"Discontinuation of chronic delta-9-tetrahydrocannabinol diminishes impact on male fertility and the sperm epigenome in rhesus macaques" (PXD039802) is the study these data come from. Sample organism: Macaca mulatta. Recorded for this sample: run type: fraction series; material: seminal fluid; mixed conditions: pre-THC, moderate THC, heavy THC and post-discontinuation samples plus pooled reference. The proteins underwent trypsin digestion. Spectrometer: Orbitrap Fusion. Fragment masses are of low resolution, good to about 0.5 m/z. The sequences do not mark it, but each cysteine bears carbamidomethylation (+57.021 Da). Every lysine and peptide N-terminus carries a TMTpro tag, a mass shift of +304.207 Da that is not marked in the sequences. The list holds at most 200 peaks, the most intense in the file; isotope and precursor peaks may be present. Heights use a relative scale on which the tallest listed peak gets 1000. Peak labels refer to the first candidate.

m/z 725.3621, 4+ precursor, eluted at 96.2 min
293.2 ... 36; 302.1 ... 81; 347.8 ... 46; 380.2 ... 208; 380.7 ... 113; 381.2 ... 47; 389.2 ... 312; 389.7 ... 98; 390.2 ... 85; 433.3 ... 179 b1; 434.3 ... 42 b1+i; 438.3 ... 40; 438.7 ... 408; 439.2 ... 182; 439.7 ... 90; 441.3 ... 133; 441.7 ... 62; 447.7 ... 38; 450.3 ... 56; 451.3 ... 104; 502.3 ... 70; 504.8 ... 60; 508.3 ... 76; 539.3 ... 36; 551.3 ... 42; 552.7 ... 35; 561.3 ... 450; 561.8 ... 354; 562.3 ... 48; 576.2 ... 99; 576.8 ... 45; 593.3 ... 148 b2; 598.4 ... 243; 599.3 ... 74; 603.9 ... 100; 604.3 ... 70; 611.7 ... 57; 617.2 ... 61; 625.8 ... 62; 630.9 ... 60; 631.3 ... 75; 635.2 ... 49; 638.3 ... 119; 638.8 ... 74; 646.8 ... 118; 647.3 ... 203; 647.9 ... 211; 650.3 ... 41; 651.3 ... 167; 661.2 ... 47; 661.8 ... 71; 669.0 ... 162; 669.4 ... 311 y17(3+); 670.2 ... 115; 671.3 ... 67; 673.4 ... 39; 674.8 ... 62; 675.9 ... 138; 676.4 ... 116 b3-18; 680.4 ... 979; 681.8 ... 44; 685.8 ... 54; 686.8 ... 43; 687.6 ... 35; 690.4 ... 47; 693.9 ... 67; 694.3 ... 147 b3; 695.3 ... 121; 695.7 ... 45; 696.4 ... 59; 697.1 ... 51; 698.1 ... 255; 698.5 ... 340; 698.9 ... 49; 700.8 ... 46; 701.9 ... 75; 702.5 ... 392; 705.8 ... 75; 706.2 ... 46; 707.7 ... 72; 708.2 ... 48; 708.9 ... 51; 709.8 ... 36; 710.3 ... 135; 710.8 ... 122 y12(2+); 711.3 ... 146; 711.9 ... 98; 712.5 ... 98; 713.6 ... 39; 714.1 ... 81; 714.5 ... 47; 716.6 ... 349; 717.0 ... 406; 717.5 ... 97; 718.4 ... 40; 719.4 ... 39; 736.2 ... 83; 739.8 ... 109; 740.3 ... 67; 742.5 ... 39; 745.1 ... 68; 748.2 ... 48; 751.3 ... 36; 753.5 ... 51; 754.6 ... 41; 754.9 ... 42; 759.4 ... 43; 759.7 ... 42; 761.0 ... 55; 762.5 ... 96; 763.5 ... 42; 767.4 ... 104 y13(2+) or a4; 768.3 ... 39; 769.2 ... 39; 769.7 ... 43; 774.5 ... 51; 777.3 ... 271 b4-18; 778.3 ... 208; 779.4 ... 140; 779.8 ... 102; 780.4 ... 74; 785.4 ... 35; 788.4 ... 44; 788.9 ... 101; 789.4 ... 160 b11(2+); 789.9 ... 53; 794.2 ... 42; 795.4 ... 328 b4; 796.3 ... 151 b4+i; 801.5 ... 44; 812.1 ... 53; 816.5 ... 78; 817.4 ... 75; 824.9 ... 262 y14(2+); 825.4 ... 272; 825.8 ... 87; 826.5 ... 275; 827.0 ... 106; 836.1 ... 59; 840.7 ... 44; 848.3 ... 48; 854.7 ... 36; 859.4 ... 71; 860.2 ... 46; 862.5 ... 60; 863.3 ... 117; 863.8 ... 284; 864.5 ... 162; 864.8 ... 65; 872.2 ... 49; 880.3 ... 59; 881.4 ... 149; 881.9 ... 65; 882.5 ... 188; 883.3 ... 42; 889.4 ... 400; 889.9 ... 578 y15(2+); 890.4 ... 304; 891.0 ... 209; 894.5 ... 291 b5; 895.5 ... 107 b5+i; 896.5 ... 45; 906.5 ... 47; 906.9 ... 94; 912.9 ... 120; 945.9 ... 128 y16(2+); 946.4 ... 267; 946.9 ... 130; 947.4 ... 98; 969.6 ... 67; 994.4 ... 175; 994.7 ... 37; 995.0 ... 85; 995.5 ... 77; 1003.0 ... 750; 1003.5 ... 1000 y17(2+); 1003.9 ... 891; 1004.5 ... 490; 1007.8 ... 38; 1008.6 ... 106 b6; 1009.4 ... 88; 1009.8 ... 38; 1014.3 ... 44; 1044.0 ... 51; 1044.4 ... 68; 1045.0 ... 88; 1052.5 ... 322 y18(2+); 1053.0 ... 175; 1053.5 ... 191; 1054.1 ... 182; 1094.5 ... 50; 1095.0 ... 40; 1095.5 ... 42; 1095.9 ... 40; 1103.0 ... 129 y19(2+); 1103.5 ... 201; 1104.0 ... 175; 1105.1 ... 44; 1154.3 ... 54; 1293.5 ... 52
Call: QCTTVNLEDLVVAHHEMGHIQY, almost certain, 99%
Formula: C119[13C]7H197N33[15N]2O39S2
Explained intensity: 19%
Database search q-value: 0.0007
Termini: one end was not made by the enzyme
Residues whose order the peaks leave open: D9-L10, V12-Y22